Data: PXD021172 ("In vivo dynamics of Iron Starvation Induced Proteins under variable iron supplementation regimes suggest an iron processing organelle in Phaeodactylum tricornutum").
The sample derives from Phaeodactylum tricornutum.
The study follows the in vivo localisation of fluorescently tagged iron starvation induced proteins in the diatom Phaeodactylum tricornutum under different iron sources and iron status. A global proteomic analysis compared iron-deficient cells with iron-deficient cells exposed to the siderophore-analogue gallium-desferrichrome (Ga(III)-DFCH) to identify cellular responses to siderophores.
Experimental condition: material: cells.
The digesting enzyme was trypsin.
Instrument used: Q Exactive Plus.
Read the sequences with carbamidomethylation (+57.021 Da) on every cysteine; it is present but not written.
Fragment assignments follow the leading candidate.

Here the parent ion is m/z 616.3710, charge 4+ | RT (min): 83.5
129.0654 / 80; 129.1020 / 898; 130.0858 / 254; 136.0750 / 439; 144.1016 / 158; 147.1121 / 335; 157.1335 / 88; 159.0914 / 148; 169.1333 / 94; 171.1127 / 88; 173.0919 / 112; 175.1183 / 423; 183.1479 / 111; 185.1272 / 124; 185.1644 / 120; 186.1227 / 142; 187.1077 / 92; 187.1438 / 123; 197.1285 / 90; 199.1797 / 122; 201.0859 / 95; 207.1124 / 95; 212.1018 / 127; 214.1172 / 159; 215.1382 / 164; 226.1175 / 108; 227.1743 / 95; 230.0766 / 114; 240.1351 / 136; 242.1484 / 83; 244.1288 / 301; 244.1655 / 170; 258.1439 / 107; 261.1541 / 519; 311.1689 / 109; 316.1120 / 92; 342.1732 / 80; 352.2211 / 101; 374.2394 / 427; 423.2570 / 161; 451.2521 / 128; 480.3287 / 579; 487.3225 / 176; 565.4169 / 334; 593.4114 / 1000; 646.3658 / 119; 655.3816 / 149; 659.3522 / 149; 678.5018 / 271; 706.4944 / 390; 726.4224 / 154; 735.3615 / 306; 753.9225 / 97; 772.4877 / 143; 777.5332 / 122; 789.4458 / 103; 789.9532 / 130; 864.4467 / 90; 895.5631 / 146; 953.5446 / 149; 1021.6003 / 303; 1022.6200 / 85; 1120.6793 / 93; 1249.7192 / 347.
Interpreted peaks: [(129.1020, "y1-H2O"), (130.0858, "y1-NH3"), (147.1121, "y1"), (157.1335, "int(IA-CO)"), (173.0919, "int(AT)"), (175.1183, "b3-H2O 2+"), (185.1272, "int(IA)"), (187.1438, "int(TL-CO)"), (197.1285, "int(TL-H2O)"), (199.1797, "int(LL-CO)"), (201.0859, "int(AE)"), (215.1382, "int(TL)"), (227.1743, "int(LL)"), (240.1351, "int(EK-H2O)"), (244.1288, "y2-NH3"), (244.1655, "y4 2+"), (258.1439, "int(EK)"), (261.1541, "y2"), (316.1120, "int(AED)"), (374.2394, "y3"), (480.3287, "b4"), (487.3225, "y4"), (565.4169, "a5"), (593.4114, "b5"), (678.5018, "a6"), (706.4944, "b6"), (753.9225, "b13 2+"), (772.4877, "y7"), (777.5332, "b7"), (789.4458, "b14 2+"), (789.9532, "b14 2+ iso1"), (1021.6003, "b9"), (1120.6793, "b10"), (1249.7192, "b11")]
First choice: RPLLIIAEDVEKEALATLILNK, almost certain
Modifications: none
Formula: C112H196N28O33
Theoretical neutral mass: 2461.4520 Da
Error: +1.2 ppm
Intensity explained: 68%
Cleavages seen: 14 of 21
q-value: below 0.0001
Protein match: Chaperonin GroEL, chloroplastic (groEL, A0T0H6)
Taxon: Phaeodactylum tricornutum
Order not shown by the fragments: R1-L4, E8-D9, K12-E13, A16-L18